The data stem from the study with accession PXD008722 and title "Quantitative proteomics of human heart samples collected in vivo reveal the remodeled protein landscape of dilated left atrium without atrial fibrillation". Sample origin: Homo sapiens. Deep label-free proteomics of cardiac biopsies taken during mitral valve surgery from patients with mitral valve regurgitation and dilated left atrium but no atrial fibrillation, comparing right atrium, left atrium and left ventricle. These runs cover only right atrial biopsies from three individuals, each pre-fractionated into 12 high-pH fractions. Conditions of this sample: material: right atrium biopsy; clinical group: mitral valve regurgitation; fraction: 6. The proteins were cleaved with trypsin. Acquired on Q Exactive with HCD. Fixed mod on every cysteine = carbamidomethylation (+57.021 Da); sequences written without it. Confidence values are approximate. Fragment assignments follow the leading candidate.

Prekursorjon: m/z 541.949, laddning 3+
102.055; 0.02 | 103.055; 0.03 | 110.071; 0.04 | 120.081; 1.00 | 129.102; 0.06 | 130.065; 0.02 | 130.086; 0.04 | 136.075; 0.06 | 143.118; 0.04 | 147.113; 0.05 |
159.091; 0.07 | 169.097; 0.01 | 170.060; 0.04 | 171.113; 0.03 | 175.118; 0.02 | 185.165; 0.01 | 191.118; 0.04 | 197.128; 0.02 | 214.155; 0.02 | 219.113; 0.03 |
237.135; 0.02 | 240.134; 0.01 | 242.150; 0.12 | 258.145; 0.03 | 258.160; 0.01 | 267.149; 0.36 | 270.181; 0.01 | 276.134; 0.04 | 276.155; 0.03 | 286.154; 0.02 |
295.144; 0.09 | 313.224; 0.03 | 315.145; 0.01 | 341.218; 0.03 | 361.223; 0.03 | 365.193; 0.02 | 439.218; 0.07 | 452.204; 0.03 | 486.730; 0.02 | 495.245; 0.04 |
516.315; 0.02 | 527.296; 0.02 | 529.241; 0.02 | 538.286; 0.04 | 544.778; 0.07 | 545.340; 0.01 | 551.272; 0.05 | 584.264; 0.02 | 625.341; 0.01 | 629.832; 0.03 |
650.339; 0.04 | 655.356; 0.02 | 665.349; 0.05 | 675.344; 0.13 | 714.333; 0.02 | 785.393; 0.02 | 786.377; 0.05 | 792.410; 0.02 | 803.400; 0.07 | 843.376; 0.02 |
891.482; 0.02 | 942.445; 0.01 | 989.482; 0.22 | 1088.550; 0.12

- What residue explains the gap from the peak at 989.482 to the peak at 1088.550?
  Spacing 99.068 -> valine (V), residue mass 99.068.

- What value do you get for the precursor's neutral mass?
  The calculation (m/z − 1.00728) × 3 returns 1622.825 Da.

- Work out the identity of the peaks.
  {"147.113": "y_1", "276.155": "y_2", "439.218": "y_3", "538.286": "y_4", "675.344": "y_5", "803.400": "y_6", "989.482": "y_7", "495.245": "y_7²⁺", "1088.550": "y_8", "544.778": "y_8²⁺", "629.832": "y_10²⁺", "665.349": "y_11²⁺", "295.144": "b_2", "129.102": "y_1-H2O", "130.086": "y_1-NH3", "258.145": "y_2-H2O", "785.393": "y_6-H2O", "786.377": "y_6-NH3", "486.730": "y_7-NH3²⁺", "267.149": "a_2", "143.118": "GI-CO internal", "171.113": "GI internal", "191.118": "FA-CO internal", "219.113": "FA internal", "237.135": "HV internal", "242.150": "AGI internal", "258.160": "VW-CO internal", "270.181": "GIV internal", "276.134": "FAG internal", "286.154": "VW internal", "315.145": "WQ internal", "341.218": "AGIV internal", "365.193": "QHV internal", "452.204": "WQH internal", "527.296": "IVWQ internal", "529.241": "HVYE internal", "551.272": "VWQH internal", "102.055": "imm(E)", "110.071": "imm(H)", "120.081": "imm(F)", "136.075": "imm(Y)", "159.091": "imm(W)"}

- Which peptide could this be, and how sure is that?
  FFAGIVWQHVYEK (99%)

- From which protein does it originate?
  RAC-alpha serine/threonine-protein kinase (AKT1, P31749), residues 407 to 419.